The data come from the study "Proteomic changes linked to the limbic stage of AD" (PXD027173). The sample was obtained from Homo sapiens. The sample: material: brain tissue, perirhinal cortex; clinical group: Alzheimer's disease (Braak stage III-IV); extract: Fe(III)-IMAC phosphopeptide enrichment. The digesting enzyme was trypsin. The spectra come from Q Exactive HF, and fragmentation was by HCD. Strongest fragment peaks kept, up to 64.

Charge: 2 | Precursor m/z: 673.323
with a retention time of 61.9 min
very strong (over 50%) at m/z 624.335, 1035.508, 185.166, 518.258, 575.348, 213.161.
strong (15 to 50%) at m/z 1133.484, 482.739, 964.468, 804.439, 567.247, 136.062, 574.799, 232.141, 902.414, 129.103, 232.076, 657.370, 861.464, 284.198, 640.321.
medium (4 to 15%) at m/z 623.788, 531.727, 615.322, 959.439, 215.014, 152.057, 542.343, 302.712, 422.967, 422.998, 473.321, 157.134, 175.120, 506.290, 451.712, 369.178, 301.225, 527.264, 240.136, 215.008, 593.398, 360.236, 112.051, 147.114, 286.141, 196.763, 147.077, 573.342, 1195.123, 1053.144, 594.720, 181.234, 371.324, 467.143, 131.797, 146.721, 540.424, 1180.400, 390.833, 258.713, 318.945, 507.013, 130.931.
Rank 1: VIAC[+57.0215]FDS[+79.9663]LKGR
Conf.: 0.99
Competing matches: none close
PTMs: carbamidomethylation on C4 and phosphorylation on S7; Calculated monoisotopic mass: 1344.6261 Da; Bonds covered: 9 of 10; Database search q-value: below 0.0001; Order not fixed by the main ion series: F5-D6
Fragment ions: y_1 at 175.120, a_2 at 185.166, b_2 at 213.161, internal AC[+57.0215] at 232.076, y_2 at 232.141, b_3 at 284.198, y_3 at 360.236, y_7^2 at 451.712, y_4 at 473.321, y_8-98^2 at 482.739, y_9-98^2 at 518.258, y_8^2 at 531.727, y_5-98 at 542.343, y_9^2 at 567.247, y_10-98^2 at 574.799, y_10^2 at 623.788, parent-98^2 at 624.335, y_5 at 640.321, y_6-98 at 657.370, y_7-98 at 804.439, y_7 at 902.414, y_8-98 at 964.468, y_9-98 at 1035.508, y_9 at 1133.484